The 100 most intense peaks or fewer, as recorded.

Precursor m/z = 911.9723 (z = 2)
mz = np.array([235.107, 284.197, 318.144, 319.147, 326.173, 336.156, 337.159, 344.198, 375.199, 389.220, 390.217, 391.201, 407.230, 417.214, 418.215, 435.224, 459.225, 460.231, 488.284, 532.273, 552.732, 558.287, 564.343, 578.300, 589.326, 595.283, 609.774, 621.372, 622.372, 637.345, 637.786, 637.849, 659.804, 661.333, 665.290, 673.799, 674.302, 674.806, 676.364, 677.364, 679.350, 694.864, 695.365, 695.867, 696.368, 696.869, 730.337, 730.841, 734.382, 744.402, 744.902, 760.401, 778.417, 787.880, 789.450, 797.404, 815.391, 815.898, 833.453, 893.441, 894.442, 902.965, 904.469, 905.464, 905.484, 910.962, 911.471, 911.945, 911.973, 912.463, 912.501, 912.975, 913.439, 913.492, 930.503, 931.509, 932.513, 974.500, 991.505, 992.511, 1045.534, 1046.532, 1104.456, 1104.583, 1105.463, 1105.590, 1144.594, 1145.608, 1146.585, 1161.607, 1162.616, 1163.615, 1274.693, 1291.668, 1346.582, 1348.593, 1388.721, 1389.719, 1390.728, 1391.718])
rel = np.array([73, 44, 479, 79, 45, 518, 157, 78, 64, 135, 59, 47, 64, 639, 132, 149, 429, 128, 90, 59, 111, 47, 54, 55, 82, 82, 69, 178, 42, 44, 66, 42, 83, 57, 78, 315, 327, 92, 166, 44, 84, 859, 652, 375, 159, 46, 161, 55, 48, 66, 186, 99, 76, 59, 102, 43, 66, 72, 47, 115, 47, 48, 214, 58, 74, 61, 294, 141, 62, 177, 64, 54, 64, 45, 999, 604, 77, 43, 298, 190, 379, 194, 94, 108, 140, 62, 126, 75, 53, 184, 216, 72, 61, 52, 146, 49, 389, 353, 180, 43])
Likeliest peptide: AYTVPFVDPPDGIYLR
Confidence: 99%
Modifications: none
Calculated monoisotopic mass: 1821.9301 Da
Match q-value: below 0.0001
Neutral mass: 1821.930 Da
Fragment assignments: 564.343 is y4, 621.372 is y5, 833.453 is y7, 930.503 is y8, 1045.534 is y9, 1144.594 is y10, 1291.668 is y11, 1388.721 is y12, 694.864 is y12^2, 744.402 is y13^2, 235.107 is b2, 336.156 is b3, 435.224 is b4, 532.273 is b5, 679.350 is b6, 778.417 is b7, 893.441 is b8, 318.144 is b3-18, 417.214 is b4-18, 661.333 is b6-18, 760.401 is b7-18, 407.230 is a4, 902.965 is precursor-18^2, 911.973 is precursor^2, 344.198 is internal VPF, 459.225 is internal PFVD, 319.147 is b3-18 iso1, 337.159 is b3 iso1, 418.215 is b4-18 iso1, 460.231 is internal PFVD iso1, 622.372 is y5 iso1, 695.365 is y12^2 iso1, 695.867 is y12^2 iso2, 696.368 is y12^2 iso3, 894.442 is b8 iso1, 931.509 is y8 iso1, 932.513 is y8 iso2, 1046.532 is y9 iso1, 1389.719 is y12 iso1, 1390.728 is y12 iso2

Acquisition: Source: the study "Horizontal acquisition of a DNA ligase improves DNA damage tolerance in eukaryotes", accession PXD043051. The sample under study is from Adineta vaga. Conditions of this sample: material: whole animal soluble protein extract. Digestion enzyme: trypsin. The mass spectrometer used for acquisition was timsTOF Pro.